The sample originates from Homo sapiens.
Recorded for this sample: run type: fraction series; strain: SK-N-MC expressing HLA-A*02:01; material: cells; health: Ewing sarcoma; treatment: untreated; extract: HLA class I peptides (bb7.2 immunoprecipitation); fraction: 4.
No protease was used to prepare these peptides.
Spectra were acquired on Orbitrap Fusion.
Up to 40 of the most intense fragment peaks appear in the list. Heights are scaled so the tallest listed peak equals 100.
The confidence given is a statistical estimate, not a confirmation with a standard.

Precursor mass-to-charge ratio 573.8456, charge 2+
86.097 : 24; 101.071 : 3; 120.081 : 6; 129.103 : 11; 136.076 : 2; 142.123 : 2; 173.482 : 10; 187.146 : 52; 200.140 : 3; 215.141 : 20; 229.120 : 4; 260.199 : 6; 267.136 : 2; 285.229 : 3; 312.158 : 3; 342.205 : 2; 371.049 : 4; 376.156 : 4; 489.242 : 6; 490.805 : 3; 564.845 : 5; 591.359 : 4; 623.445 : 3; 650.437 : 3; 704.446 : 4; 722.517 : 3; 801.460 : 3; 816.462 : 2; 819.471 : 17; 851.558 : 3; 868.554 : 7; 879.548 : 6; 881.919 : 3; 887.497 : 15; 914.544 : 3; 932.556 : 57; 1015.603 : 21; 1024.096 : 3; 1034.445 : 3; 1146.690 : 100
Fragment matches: 86.097: imm(L/I), 187.146: a2, 200.140: AK internal, 215.141: b2, 229.120: LD internal, 260.199: y2, 342.205: LLD internal, 376.156: DLM[Oxidation] internal, 489.242: LDLM[Oxidation] internal, 564.845: parent-H2O^2+, 591.359: y5, 704.446: y6, 801.460: y7-H2O, 816.462: b7, 819.471: y7, 868.554: y8-CH4SO, 887.497: b8, 914.544: y8-H2O, 932.556: y8, 1015.603: b9, 1146.690: parent
Potential peptides:
  TLLDLM[Oxidation]IAKI (prob. 0.99)
Modifications: oxidation on M6; Chemical formula: C52H95N11O15S; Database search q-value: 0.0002; Observed mass: 1145.677 Da